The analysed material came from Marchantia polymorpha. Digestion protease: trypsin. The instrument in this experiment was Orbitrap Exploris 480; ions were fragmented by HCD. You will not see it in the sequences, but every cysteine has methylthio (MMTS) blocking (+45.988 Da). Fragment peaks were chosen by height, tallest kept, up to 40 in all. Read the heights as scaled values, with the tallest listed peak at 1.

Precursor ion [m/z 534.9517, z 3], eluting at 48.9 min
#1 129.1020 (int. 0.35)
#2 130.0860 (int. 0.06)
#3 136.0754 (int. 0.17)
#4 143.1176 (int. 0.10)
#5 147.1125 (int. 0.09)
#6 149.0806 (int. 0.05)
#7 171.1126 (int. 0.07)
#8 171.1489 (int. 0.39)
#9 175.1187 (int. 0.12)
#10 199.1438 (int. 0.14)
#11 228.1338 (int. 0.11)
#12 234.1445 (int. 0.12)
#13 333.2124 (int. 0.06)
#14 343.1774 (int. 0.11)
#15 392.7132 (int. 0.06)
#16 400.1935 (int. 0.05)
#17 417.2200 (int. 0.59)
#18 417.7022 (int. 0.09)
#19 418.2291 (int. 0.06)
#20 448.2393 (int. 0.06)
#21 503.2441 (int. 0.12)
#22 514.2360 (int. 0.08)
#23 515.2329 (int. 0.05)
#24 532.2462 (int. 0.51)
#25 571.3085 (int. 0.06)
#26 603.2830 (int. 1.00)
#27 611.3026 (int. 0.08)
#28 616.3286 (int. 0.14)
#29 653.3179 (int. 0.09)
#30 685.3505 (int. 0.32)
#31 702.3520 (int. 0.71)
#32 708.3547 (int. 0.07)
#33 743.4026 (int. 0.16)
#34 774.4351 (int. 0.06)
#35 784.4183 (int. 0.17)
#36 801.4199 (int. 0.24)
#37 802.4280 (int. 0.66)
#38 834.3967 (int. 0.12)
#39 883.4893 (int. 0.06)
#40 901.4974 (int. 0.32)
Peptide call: KASSEISVVVAN(deam)GNAR [99%]
PTMs: deamidation on N12
Chemical formula: C66H115N21O25
Precursor error: -2.5 ppm
Share of listed intensity explained: 74%
Cleavages seen: 8 of 15
Protein match: MalT-like TPR region domain-containing protein (AXG93_4295s1260, A0A176WC15)
Residues: 31-46
Taxon: Marchantia polymorpha
Residues the ladder does not order: K1-E5, S7-V8, G13-A15
Peaks accounted for: 603.2830: y(6)+, 702.3520: y(7)+, 802.4280: b(8)+, 417.2200: y(4)+, 532.2462: y(5)+, 171.1489: VV-CO internal, 685.3505: b(7)-H2O+, 901.4974: b(9)+, 801.4199: y(8)+, 784.4183: b(8)-H2O+, 199.1438: VV internal, 616.3286: b(6)+, 175.1187: y(1)+, 503.2441: b(5)+, 143.1176: VA-CO internal, 171.1126: VA internal, 774.4351: a(8)+, 392.7132: b(8)-H2O++, 883.4893: b(9)-H2O+, 400.1935: y(4)-NH3+